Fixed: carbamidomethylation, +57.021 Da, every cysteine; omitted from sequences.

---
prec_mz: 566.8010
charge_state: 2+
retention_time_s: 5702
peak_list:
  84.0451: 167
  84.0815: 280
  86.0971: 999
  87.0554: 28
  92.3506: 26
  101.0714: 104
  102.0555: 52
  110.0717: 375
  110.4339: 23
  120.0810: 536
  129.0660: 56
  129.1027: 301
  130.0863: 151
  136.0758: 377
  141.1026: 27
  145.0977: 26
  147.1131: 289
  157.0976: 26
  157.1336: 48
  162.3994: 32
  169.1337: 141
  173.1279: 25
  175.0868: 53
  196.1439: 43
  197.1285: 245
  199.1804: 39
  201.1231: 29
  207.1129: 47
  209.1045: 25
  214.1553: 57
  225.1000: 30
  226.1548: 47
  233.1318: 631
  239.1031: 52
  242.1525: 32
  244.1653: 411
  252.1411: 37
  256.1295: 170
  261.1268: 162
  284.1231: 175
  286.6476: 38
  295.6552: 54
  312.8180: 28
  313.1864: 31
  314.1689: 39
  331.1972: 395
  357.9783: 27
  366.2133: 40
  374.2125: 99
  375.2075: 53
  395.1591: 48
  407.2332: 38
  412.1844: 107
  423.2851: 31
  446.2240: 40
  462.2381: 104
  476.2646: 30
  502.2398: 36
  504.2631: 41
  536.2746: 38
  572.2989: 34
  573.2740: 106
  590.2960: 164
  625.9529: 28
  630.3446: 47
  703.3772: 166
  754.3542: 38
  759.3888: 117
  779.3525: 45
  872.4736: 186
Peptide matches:
1) M(ox)ILEAIDPSK: 0.98
Molecular formula: C49H85N11O17S; Calculated mass: 1131.5846 Da; Explained intensity: 49%; Bond coverage: 6 of 9; From protein: Bifunctional protein FolD (folD, A0ABD6HI99); Precursor neutral mass: 1131.587 Da
Peak annotations: imm E-H2O 84.05, imm K-NH3 84.08, imm L/I 86.10, imm E 102.06, y1-H2O 129.10, y1-NH3 130.09, y1 147.11, b2-CH4SO 197.13, a2 233.13, b2 261.13, y3-H2O 313.19, y3-NH3 314.17, y3 331.20, b3 374.21, y4 446.22, y6 630.34, y7 759.39, y8 872.47

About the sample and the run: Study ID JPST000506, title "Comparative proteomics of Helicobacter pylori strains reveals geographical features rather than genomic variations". Sample details: organism: Helicobacter pylori. The protease here was trypsin.